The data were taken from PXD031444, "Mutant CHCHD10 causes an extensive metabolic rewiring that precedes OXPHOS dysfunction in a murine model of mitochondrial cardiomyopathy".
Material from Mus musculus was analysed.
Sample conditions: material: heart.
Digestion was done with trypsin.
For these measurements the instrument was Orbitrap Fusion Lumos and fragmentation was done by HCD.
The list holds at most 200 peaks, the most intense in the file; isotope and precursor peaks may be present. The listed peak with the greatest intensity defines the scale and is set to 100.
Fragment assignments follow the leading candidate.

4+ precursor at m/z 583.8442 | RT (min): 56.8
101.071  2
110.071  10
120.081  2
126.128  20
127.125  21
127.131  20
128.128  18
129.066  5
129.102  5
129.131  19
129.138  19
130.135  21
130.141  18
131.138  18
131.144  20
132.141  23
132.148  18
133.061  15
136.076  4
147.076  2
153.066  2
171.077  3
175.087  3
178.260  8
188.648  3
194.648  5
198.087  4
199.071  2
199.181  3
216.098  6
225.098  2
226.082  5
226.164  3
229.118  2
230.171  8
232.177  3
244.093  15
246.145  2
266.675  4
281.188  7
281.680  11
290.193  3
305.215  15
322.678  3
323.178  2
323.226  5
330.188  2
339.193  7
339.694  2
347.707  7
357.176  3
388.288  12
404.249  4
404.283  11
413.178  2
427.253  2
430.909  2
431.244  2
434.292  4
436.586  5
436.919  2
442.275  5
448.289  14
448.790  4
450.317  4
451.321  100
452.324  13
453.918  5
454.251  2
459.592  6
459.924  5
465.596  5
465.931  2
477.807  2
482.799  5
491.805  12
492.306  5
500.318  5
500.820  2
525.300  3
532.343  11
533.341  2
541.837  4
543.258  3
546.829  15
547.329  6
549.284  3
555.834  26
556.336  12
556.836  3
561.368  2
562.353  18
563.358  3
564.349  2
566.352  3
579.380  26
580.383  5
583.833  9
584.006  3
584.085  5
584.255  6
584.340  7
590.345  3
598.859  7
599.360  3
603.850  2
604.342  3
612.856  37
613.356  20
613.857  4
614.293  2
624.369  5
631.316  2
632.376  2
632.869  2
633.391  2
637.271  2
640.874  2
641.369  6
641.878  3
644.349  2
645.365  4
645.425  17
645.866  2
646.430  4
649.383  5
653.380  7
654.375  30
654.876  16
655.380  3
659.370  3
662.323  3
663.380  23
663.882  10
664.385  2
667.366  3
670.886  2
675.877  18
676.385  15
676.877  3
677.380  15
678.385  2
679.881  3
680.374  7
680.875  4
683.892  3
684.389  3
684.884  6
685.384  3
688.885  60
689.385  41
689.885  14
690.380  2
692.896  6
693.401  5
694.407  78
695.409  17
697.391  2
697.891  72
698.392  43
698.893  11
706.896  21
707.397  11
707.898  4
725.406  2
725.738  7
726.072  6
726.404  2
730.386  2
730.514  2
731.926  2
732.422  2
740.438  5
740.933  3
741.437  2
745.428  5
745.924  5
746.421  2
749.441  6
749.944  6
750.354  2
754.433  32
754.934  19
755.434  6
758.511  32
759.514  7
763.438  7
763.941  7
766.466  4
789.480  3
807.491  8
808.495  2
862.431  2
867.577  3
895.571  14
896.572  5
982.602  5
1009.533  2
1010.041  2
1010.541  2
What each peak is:
101.071 Imm-Q
110.071 Imm-H
126.128 tag reporter
127.125 tag reporter
127.131 tag reporter
128.128 tag reporter
129.131 tag reporter
129.138 tag reporter
130.135 tag reporter
130.141 tag reporter
131.138 tag reporter
131.144 tag reporter
132.141 tag reporter
132.148 tag reporter
198.087 int. SQ-H2O
216.098 int. SQ
225.098 int. HS
226.164 y1++
229.118 int. IN(deam)
244.093 int. N(deam)Q
281.680 y2-NH3++
290.193 y2++
305.215 cleaved tag
339.193 y3-NH3++
339.694 y3-NH3++ iso1
347.707 y3++
357.176 int. IN(deam)Q
404.249 y4++
404.283 b1
434.292 y1-NH3
448.289 b5++
448.790 b5++ iso1
451.321 y1
452.324 y1 iso1
482.799 b6-H2O++
491.805 b6++
492.306 b6++ iso1
532.343 b2
533.341 b2 iso1
546.829 b7-H2O++
547.329 b7-H2O++ iso1
555.834 b7++
556.336 b7++ iso1
556.836 b7++ iso2
561.368 y2-H2O
562.353 y2-NH3
563.358 y2-NH3 iso1
579.380 y2
580.383 y2 iso1
603.850 b8-H2O++
604.342 b8-NH3++
612.856 b8++
613.356 b8++ iso1
613.857 b8++ iso2
645.425 b3
646.430 b3 iso1
654.375 b9-H2O++
654.876 b9-H2O++ iso1
655.380 b9-H2O++ iso2
663.380 b9++
663.882 b9++ iso1
664.385 b9++ iso2
667.366 y9-NH3++
675.877 y9++
676.385 y9++ iso1
677.380 y3-NH3
678.385 y3-NH3 iso1
694.407 y3
695.409 y3 iso1
697.891 b10-H2O++
698.392 b10-H2O++ iso1
698.893 b10-H2O++ iso2
706.896 b10++
707.397 b10++ iso1
707.898 b10++ iso2
730.514 a4
754.433 b11-H2O++
754.934 b11-H2O++ iso1
755.434 b11-H2O++ iso2
758.511 b4
759.514 b4 iso1
763.438 b11++
763.941 b11++ iso1
789.480 y4-H2O
807.491 y4
808.495 y4 iso1
867.577 a5
895.571 b5
896.572 b5 iso1
982.602 b6
Plausible peptides:
* (tmtpro)-VQLLHSQNTSLIN(deam)QK(tmtpro)	99%
Modifications: a TMTpro tag on the N-terminus, deamidation on N13 and a TMTpro tag on K15; Elemental formula: C90[13C]14H176N24[15N]4O31; Monoisotopic mass: 2331.3407 Da; Precursor mass error: +3.0 ppm; Explained intensity: 70%; Cleavages seen: 14 of 14; Stretches of unproven order: none